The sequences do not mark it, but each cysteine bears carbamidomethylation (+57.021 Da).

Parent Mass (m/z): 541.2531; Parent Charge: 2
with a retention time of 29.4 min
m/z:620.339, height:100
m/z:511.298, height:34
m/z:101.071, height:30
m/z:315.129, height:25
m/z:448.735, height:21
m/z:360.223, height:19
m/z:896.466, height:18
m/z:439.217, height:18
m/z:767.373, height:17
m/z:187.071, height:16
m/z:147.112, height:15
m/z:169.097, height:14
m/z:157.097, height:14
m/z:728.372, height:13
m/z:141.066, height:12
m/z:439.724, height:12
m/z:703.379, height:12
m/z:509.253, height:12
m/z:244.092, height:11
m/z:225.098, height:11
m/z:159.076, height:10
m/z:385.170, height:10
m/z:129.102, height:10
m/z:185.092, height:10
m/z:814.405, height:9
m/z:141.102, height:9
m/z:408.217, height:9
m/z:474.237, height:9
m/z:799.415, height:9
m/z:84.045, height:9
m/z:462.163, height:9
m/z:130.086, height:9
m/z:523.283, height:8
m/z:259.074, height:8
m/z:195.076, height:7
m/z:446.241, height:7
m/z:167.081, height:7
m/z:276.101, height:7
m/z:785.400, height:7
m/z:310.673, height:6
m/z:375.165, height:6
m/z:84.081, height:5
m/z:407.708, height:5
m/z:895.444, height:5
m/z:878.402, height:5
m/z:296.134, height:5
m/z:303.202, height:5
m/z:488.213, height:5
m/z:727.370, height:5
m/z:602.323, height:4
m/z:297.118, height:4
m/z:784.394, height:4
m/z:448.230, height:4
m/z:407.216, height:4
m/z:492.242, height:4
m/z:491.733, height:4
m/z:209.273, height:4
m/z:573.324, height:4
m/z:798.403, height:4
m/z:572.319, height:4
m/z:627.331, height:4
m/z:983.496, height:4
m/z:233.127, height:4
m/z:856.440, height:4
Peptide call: ADQM[Oxidation]PYGGVK - almost certain
Modified residues: oxidation on M4
Molecular formula: C46H72N12O16S
Monoisotopic mass: 1080.4910 Da
Bonds covered: 7 of 9
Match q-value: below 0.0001
Precursor neutral mass: 1080.492 Da
Order not fixed by the main ion series: A1-D2, G8-V9
Ion assignments:
ion	m/z
Q-NH3 immonium	84.045
K-NH3 immonium	84.081
Q immonium	101.071
y1-H2O	129.102
y1-NH3	130.086
y1	147.112
a2	159.076
b2	187.071
b3-H2O	297.118
y3	303.202
y6^2	310.673
b3	315.129
y4	360.223
int. PYGG	375.165
b4	462.163
int. PYGGV	474.237
precursor-CH4SO^2	509.253
y5	523.283
y6	620.339
y7-CH4SO	703.379
y7	767.373
y8-NH3	878.402

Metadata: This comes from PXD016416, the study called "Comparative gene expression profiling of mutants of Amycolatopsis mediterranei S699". The sample analysed here came from Amycolatopsis mediterranei S699. Proteins were subjected to digestion with trypsin. MS/MS acquired on Q Exactive.